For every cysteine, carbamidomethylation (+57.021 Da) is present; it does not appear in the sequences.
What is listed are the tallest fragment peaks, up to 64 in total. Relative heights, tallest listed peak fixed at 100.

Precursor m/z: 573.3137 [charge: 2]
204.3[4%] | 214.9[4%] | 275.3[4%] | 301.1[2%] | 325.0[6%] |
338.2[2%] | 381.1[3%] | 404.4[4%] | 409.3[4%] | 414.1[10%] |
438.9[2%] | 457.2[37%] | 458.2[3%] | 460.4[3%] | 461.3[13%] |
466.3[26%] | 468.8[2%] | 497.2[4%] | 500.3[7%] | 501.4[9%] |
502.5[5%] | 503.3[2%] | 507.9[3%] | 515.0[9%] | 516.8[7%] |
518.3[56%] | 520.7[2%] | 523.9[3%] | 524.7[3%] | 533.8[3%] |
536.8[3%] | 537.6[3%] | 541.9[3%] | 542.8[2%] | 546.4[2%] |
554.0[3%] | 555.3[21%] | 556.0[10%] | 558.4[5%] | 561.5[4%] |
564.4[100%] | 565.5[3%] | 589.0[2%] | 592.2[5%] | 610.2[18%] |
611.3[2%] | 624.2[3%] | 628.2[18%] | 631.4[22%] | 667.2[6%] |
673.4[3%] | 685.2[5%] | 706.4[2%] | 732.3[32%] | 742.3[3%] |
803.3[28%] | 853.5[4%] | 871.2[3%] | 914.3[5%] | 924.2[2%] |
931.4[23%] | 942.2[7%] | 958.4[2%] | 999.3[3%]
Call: LTQATLGGEAGK
Posterior probability: 0.99
Molecular formula: C48H84N14O18
Mass error: +3.5 ppm
Bond coverage: 9 of 11
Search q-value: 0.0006
Measured neutral mass: 1144.613 Da
Explained peaks: 214.9 b2, 325.0 b3-H2O, 414.1 b4, 457.2 y10-H2O^2+, 461.3 y5, 466.3 y10^2+, 497.2 b5-H2O, 500.3 y6-H2O, 515.0 b5, 518.3 y6, 564.4 prec-H2O^2+, 610.2 b6-H2O, 628.2 b6, 631.4 y7, 667.2 b7-H2O, 685.2 b7, 732.3 y8, 742.3 b8, 803.3 y9, 853.5 b9-H2O, 871.2 b9, 931.4 y10, 999.3 b11

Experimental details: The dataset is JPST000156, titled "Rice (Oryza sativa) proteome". The specimen is from Oryza sativa. Digestion of the proteins employed trypsin. Measured on LTQ Orbitrap. Fragment m/z values are accurate only to about 0.5.